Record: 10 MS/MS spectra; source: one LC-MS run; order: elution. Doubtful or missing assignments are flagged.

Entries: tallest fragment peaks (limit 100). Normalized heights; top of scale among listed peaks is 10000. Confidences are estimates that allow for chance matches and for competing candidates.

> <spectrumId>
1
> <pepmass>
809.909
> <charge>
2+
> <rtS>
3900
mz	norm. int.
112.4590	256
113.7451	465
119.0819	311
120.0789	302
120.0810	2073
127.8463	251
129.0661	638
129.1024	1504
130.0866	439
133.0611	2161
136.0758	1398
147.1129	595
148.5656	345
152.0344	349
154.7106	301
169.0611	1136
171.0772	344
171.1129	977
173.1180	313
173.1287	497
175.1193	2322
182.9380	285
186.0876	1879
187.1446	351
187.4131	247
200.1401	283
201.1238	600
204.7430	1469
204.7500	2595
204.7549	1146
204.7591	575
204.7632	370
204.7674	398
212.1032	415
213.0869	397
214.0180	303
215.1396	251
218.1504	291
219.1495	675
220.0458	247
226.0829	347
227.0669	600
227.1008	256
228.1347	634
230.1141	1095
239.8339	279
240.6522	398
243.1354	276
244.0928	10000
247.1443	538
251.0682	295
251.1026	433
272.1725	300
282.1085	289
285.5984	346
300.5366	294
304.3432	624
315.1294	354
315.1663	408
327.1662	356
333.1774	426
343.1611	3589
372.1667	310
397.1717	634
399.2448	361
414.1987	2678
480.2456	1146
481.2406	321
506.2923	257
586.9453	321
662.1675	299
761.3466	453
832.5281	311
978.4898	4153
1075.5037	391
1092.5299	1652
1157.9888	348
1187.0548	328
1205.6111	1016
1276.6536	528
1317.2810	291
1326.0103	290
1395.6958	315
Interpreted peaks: b2 244.0928 | y9 978.4898 | b3 343.1611 | b4 414.1987 | F immonium 120.0810 | y10 1092.5299 | y1-H2O 129.1024 | y4 480.2456 | y11 1205.6111 | internal VA 171.1129 | internal VF-CO 219.1495 | b4-NH3 397.1717 | internal QV 228.1347 | b2-NH3 227.0669 | y2-NH3 201.1238 | y1 147.1129 | internal VF 247.1443 | y12 1276.6536 | y1-NH3 130.0866 | y3 333.1774 | internal NP 212.1032 | a3 315.1663 | y10-NH3 1075.5037 | b2-H2O 226.0829 | y2 218.1504 | y2-H2O 200.1401
ID: N(+0.98)QVALNPSNTVFDAK
Match probability: 60%
Next best: NQ(+0.98)VALNPSNTVFDAK - 40%
Too few site-determining ions to place the modification firmly.

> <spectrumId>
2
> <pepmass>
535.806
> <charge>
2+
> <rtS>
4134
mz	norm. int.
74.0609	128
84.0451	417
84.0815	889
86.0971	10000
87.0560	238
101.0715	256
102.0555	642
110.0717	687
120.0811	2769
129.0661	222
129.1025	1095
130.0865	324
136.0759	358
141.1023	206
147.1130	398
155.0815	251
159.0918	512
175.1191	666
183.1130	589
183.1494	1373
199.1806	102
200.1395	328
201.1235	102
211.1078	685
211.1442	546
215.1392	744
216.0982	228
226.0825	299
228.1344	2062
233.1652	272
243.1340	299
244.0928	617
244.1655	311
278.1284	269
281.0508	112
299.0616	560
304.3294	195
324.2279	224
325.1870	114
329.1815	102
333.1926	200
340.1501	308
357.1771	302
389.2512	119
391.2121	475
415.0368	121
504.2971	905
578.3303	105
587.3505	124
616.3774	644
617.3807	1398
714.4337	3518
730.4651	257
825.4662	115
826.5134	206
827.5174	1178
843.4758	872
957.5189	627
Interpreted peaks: L/I immonium 86.0971 | y6 714.4337 | b2 228.1344 | y5 617.3807 | internal PI-CO 183.1494 | y4 504.2971 | y7 843.4758 | b2-NH3 211.1078 | y1 175.1191 | E immonium 102.0555 | y8 957.5189 | internal NE 244.0928 | internal PI 211.1442 | y3 391.2121 | E-H2O immonium 84.0451 | a2 200.1395 | b3-NH3 340.1501 | b3 357.1771 | internal NE-H2O 226.0825 | y2 278.1284 | N immonium 87.0560 | internal NE-CO 216.0982 | internal PIL 324.2279 | y7-H2O 825.4662 | a3 329.1815
ID: INEPILLCR
Match probability: 99%
Next best: nothing close
Molecular formula: C47H83N13O13S; Bonds covered: 8 of 8; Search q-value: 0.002

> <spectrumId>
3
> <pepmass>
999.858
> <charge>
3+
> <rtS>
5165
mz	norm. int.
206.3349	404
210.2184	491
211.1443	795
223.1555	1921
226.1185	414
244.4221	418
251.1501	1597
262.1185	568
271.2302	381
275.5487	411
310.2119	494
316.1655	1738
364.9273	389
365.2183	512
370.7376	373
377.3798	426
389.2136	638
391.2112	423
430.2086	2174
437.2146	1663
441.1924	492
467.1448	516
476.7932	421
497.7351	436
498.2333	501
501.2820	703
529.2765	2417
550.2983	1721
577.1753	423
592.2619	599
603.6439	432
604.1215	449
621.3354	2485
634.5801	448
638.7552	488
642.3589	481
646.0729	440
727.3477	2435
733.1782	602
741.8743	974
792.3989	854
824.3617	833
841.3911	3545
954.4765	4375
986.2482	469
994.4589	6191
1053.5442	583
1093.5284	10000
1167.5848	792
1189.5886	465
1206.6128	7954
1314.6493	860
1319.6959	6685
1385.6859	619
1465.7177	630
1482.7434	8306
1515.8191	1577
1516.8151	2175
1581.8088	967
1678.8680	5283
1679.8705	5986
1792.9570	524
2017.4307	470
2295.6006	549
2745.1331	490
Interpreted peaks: b11 1093.5284 | y15 1482.7434 | b12 1206.6128 | b13 1319.6959 | b10 994.4589 | y17 isotope 1679.8705 | y17 1678.8680 | y10 954.4765 | y9 841.3911 | b6 621.3354 | y8 727.3477 | internal PAFNV 529.2765 | b15 isotope 1516.8151 | internal PAFN 430.2086 | a2 223.1555 | internal PAF 316.1655 | b5 550.2983 | b4 437.2146 | b2 251.1501 | b15 1515.8191 | y15(2+) 741.8743 | y16 1581.8088 | y13 1314.6493 | b8 792.3989 | y9-NH3 824.3617 | internal LP 211.1443 | y12 1167.5848 | y4 389.2136 | y15-NH3 1465.7177 | y14 1385.6859 | y11 1053.5442 | internal FN 262.1185 | internal PVPA 365.2183 | b10(2+) isotope 498.2333 | internal LPV 310.2119 | internal PAFNVI 642.3589 | b12-NH3 1189.5886 | b10(2+) 497.7351
ID: HIADLAGNSN(+0.98)VILPVPAFNVINGGSHAGNK
Match probability: 95%
Next best: nothing close
Molecular formula: C132H209N39O41; Bonds covered: 19 of 29; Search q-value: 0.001

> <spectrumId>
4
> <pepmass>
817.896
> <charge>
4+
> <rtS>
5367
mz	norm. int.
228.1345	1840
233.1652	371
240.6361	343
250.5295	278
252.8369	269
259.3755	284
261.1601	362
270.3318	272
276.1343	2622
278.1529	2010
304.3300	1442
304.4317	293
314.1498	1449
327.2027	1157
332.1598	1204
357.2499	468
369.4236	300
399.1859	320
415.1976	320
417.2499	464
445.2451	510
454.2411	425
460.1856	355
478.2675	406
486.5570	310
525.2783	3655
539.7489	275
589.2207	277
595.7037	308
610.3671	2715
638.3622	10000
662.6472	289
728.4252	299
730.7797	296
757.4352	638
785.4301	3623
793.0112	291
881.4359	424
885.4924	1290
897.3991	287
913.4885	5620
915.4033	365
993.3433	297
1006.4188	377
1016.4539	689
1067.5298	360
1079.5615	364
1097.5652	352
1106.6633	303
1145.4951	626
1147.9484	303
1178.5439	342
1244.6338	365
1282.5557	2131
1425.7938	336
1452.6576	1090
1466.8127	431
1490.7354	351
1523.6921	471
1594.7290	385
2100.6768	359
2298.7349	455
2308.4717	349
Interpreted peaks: b6 638.3622 | b8 913.4885 | b5 525.2783 | b7 785.4301 | a6 610.3671 | internal FQ 276.1343 | y10 1282.5557 | y2 278.1529 | internal PSF-H2O 314.1498 | a8 885.4924 | internal PSF 332.1598 | y12 1452.6576 | y8 1016.4539 | a7 757.4352 | y9 1145.4951 | internal PSFL 445.2451 | y13 1523.6921 | b4 454.2411 | y4 478.2675 | y14 1594.7290 | internal LF-CO 233.1652 | y7 915.4033 | b11 1244.6338 | b10-H2O 1079.5615 | internal LF 261.1601 | b10 1097.5652 | y21(2+) 1178.5439 | y7-H2O 897.3991
ID: RAPEALFQPSFLGMEAAGIHETC(+57.02)YNSIMK
Match probability: 99%
Next best: nothing close
Molecular formula: C144H222N38O43S3; Bonds covered: 16 of 28; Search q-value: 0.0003

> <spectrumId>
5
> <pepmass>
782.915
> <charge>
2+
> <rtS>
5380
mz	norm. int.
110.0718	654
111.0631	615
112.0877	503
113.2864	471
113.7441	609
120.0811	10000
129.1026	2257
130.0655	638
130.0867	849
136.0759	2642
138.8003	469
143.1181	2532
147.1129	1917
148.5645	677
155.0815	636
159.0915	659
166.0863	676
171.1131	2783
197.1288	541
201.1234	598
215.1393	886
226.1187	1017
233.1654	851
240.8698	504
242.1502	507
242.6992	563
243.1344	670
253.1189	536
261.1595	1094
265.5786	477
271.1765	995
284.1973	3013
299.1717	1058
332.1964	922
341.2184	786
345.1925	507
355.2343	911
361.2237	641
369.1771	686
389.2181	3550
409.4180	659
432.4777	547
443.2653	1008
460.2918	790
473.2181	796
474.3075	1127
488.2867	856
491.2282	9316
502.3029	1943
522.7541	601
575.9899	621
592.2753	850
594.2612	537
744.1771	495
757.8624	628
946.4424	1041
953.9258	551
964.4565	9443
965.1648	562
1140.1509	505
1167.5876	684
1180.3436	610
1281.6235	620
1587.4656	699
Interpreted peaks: F immonium 120.0811 | y10 964.4565 | y5 491.2282 | b3 284.1973 | b2 171.1131 | a2 143.1181 | y1-H2O 129.1026 | b5 502.3029 | y1 147.1129 | a5 474.3075 | internal LF 261.1595 | y10-H2O 946.4424 | internal PGA 226.1187 | internal LFA 332.1964 | internal LF-CO 233.1654 | y6 592.2753 | y1-NH3 130.0867 | y5-H2O 473.2181 | internal PG 155.0815 | y13 1281.6235 | internal VP 197.1288
ID: GILFAVPGAFTPGCSK
Match probability: 90%
Next best: nothing close
Molecular formula: C73H113N17O19S; Bonds covered: 7 of 15; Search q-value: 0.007

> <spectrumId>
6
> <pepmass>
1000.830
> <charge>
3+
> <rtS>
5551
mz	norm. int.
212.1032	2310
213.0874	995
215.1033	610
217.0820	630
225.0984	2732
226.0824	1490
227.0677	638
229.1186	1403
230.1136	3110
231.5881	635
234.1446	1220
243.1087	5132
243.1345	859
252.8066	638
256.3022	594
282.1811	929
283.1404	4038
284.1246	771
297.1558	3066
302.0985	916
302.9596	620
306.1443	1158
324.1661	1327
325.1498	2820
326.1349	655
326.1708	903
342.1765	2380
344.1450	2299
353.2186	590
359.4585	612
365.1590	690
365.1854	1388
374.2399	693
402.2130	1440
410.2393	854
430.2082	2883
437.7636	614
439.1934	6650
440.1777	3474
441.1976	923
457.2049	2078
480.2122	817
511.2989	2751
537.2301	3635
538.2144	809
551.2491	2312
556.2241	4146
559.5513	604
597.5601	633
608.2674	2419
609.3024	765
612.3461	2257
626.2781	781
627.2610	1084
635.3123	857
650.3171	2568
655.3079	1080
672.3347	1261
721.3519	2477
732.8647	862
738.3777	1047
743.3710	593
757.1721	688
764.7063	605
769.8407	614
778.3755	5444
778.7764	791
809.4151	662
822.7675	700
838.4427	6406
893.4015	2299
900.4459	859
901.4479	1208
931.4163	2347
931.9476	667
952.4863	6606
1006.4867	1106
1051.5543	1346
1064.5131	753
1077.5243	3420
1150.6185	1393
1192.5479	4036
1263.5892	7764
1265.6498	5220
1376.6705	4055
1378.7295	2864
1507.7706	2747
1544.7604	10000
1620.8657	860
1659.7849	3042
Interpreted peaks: y9 952.4863 | y8 838.4427 | y12 1265.6498 | b5-NH3 556.2241 | y26-H2O(2+) 1376.6705 | b2 230.1136 | y13 1378.7295 | y5 511.2989 | y14 1507.7706 | b9-H2O 931.4163 | b2-H2O 212.1032 | internal LDD 344.1450 | y6 612.3461 | y11 1150.6185 | y10 1051.5543 | internal AYA 306.1443 | b6-NH3 627.2610 | b2-NH3 213.0874 | b4-NH3 441.1976 | internal DDA 302.0985 | b3-NH3 326.1708 | y15 1620.8657 | internal PETHGL 635.3123 | internal VVNP 410.2393 | b6-H2O 626.2781 | internal PAN(+0.98) 284.1246 | y4 374.2399
ID: QTLDDAYAAPAN(+0.98)FLEIDVVNPETHGLGK at M+1
Match probability: 70%
Next best: QTLDDAYAAPANFLEIDVVNPETHGLGK at M+2 - 20%
The extra dalton could be deamidation or an isotope peak.

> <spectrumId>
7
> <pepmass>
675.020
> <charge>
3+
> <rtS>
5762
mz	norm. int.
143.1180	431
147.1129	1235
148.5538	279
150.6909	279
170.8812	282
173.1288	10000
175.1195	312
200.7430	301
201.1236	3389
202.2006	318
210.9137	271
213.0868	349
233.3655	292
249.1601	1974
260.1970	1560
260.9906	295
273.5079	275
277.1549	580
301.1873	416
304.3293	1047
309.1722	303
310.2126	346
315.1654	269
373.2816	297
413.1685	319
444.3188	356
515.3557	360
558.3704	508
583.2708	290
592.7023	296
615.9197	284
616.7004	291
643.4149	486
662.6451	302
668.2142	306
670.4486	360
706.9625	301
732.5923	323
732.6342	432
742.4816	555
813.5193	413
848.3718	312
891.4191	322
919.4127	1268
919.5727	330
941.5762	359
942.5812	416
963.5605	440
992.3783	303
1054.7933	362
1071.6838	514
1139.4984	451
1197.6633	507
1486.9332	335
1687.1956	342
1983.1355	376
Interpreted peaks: a2 173.1288 | b2 201.1236 | y2 260.1970 | b9 919.4127 | y1 147.1129 | y7 742.4816 | y6 643.4149 | b11 1139.4984 | y10 isotope 942.5812 | y8 813.5193 | y5 515.3557 | y10 941.5762 | y4 444.3188 | a9 891.4191 | b8 848.3718 | y3 373.2816 | b3 315.1654
ID: SINPDEAVAYGAAVQAAILK with a sodium ion in place of a proton (+21.982 Da); the site is not settled
Match probability: 90%
Next best: nothing close

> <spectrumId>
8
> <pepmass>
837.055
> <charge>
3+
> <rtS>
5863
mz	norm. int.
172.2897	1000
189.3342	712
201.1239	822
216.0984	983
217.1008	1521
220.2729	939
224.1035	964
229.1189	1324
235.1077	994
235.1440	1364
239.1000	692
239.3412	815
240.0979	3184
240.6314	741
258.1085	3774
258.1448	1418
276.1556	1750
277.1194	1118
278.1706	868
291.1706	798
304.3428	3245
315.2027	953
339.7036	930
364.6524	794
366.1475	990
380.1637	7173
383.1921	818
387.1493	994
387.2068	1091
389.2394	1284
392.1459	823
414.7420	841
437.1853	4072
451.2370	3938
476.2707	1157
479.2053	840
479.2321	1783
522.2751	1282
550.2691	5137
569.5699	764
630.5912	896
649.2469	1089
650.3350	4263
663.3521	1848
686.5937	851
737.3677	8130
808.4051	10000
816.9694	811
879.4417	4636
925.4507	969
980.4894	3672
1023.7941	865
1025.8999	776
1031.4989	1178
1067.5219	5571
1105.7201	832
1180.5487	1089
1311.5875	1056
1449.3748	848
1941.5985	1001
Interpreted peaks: y8 808.4051 | y7 737.3677 | b3 380.1637 | y11 1067.5219 | b5 550.2691 | y9 879.4417 | y6 650.3350 | internal CYVA 437.1853 | a4 451.2370 | internal EQ 258.1085 | y10 980.4894 | internal EQ-H2O 240.0979 | b6 663.3521 | b4 479.2321 | y2 276.1556 | b2 217.1008 | y2-H2O 258.1448 | internal LD 229.1189 | y3 389.2394 | a5 522.2751 | y4 476.2707 | internal FE 277.1194 | y12-H2O 1180.5487 | b11 1311.5875 | internal EQE 387.1493 | internal CYV 366.1475 | b8 925.4507 | internal DFE 392.1459 | internal SL 201.1239
ID: LCYVALDFEQEMSTAASSSSLEK
Match probability: 99%
Next best: nothing close
Molecular formula: C107H169N25O40S2; Bonds covered: 16 of 22; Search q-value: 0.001

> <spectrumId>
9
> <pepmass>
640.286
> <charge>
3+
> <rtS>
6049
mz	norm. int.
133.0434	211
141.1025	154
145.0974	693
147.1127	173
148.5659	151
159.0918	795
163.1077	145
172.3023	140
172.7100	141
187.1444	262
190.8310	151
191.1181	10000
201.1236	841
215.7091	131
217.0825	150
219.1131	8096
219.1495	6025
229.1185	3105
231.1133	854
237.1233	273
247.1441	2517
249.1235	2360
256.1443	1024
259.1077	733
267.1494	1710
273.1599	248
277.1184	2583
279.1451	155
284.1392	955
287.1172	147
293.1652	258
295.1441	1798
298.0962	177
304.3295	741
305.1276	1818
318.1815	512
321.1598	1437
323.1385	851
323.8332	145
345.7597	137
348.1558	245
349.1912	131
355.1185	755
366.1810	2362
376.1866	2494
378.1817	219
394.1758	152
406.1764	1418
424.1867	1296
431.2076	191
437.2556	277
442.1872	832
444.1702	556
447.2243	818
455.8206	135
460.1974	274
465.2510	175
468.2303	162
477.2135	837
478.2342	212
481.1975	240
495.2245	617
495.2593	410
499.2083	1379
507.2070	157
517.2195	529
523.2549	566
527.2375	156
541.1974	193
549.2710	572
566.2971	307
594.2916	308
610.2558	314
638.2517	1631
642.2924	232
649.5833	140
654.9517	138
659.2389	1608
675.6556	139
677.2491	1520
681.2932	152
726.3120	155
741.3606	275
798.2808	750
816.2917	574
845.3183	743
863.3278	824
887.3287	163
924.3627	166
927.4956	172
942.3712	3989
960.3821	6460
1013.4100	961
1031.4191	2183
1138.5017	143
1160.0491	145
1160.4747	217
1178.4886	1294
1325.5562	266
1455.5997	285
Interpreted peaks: a2 191.1181 | b2 219.1131 | y7 960.3821 | internal FVE 376.1866 | b3 366.1810 | y8 1031.4191 | y5 677.2491 | internal EFF-H2O 406.1764 | y4-H2O 499.2083 | internal EFF 424.1867 | y9 1178.4886 | y3-H2O 442.1872 | y6 863.3278 | internal AFVE 447.2243 | W immonium 159.0918 | internal EFFA 495.2245 | internal FVEF 523.2549 | internal PWC(+57.02) 444.1702 | y4 517.2195 | internal AFV 318.1815 | b5 594.2916 | a5 566.2971 | a4 437.2556 | b6 741.3606 | y3 460.1974 | y10 1325.5562 | C(cam) immonium 133.0434 | b4 465.2510 | y1 147.1127
ID: FAFVEFFAPWC(+57.02)GH(+15.99)C(+57.02)K
Match probability: 35%
Next best: nothing close

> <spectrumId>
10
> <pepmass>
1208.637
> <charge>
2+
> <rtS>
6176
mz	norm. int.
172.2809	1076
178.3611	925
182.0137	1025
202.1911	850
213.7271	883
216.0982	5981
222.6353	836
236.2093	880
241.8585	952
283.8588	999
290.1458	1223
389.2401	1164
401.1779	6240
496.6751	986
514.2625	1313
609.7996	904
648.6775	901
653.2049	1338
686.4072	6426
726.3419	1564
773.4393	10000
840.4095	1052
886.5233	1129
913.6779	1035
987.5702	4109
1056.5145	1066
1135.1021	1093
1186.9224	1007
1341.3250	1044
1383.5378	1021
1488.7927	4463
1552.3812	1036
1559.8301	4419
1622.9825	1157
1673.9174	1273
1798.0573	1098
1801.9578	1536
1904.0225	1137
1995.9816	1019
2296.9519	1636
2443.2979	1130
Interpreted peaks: y7 773.4393 | y6 686.4072 | b4 401.1779 | b2 216.0982 | y14 1488.7927 | y15 1559.8301 | y9 987.5702 | b7-H2O 726.3419 | y17 1801.9578 | b5 514.2625 | y3 389.2401 | y8 886.5233 | b8-NH3 840.4095
ID: NTGQITELAGCDLLTISPSLLEK
Match probability: 99%
Next best: nothing close
Molecular formula: C104H178N26O37S; Bonds covered: 11 of 22; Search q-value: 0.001

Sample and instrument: The digestion used trypsin. Spectra were acquired on Q Exactive.